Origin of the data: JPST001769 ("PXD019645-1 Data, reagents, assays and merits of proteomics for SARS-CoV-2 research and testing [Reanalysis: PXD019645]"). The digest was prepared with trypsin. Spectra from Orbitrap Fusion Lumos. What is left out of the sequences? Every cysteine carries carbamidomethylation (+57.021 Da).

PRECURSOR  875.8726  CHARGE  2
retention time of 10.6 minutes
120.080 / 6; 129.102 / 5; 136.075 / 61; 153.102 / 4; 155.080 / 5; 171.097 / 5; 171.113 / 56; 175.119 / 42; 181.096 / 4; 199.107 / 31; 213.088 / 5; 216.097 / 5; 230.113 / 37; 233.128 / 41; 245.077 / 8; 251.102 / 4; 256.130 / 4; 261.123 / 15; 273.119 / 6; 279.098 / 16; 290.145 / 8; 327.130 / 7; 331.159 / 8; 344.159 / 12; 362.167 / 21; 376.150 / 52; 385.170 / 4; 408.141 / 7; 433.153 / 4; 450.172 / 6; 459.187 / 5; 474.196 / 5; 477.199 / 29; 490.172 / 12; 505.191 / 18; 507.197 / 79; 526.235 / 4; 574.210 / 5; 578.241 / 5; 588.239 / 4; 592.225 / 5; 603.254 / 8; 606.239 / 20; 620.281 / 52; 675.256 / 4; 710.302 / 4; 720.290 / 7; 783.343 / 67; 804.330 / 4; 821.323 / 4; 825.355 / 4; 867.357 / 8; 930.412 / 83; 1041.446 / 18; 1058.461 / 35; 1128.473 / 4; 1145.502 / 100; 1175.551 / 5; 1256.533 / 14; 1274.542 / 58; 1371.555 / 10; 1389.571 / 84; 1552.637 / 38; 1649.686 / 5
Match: TPYDESQFYIGCDR
Estimated confidence: 0.99
Formula: C76H107N19O27S
Calculated mass: 1749.7305 Da
Precursor mass error: +0.1 ppm
Share of listed intensity explained: 91%
Neutral mass: 1749.731 Da
Stretches of unproven order: none
Peak assignments: 175.119 [y(1)]; 290.145 [y(2)]; 450.172 [y(3)]; 507.197 [y(4)]; 620.281 [y(5)]; 783.343 [y(6)]; 930.412 [y(7)]; 1058.461 [y(8)]; 1145.502 [y(9)]; 1274.542 [y(10)]; 1389.571 [y(11)]; 1552.637 [y(12)]; 1649.686 [y(13)]; 825.355 [y(13)++]; 199.107 [b(2)]; 362.167 [b(3)]; 477.199 [b(4)]; 606.239 [b(5)]; 821.323 [b(7)]; 273.119 [y(2)-NH3]; 433.153 [y(3)-NH3]; 490.172 [y(4)-NH3]; 603.254 [y(5)-NH3]; 1041.446 [y(8)-NH3]; 1128.473 [y(9)-NH3]; 1256.533 [y(10)-H2O]; 1371.555 [y(11)-H2O]; 181.096 [b(2)-H2O]; 344.159 [b(3)-H2O]; 459.187 [b(4)-H2O]; 675.256 [b(6)-H2O]; 171.113 [a(2)]; 578.241 [a(5)]; 867.357 [precursor-NH3++]; 216.097 [int. SQ]; 233.128 [int. PY-CO]; 245.077 [int. DE]; 251.102 [int. YD-CO]; 261.123 [int. PY]; 279.098 [int. YD]; 376.150 [int. PYD]; 408.141 [int. YDE]; 505.191 [int. PYDE]; 592.225 [int. PYDES]; 120.080 [imm. F]; 136.075 [imm. Y]